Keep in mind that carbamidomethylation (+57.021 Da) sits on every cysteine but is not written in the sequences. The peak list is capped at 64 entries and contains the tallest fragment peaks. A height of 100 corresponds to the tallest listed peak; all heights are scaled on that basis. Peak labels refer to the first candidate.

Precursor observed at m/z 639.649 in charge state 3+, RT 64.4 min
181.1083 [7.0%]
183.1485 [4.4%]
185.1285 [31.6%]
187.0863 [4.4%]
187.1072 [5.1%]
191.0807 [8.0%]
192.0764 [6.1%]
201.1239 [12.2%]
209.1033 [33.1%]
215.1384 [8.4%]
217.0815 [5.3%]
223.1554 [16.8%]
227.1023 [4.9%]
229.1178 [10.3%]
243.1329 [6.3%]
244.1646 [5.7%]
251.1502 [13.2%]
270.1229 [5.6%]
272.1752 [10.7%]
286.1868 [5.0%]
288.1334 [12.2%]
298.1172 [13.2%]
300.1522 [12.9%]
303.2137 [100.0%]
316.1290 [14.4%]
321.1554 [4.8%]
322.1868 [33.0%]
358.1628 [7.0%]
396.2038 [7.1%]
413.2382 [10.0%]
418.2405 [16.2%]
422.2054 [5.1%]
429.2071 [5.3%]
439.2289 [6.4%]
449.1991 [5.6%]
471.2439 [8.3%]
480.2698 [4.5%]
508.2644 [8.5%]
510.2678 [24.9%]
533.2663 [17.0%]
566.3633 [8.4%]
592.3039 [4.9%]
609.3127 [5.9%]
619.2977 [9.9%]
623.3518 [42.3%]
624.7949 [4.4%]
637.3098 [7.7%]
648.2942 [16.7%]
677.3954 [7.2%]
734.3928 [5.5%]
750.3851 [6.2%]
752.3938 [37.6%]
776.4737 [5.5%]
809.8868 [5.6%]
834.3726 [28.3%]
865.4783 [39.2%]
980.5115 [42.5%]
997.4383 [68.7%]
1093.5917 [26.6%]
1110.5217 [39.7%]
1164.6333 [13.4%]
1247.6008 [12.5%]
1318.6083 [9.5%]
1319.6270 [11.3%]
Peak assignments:
mz,ion
303.21,y2 +KR
418.24,y3 +D
533.27,y4 +D
648.29,y5 +D
834.37,y6 +W
997.44,y7 +Y
1110.52,y8 +I
1318.61,y10 +AH
300.15,b3 +GLE
286.19,y2-NH3
322.19,int(LAH)
508.26,int(WLAH)
First choice: GLEWLAHIYWDDDKR
Reliability: very strong, 99%
Also possible: n/a
Chemical formula: C89H125N23O25 | Bonds covered: 9 of 14 | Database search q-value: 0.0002 | Observed mass: 1915.925 Da
Looks chimeric with: LALDIEIATYR [z=2] - b2 185.13, b4 413.24, y3 439.23, y4 510.27, y5 623.35, y6 752.39, y7 865.48, y9 1093.59

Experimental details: The digestion used trypsin. The fragmentation method was HCD, and the measurements were made on Q Exactive.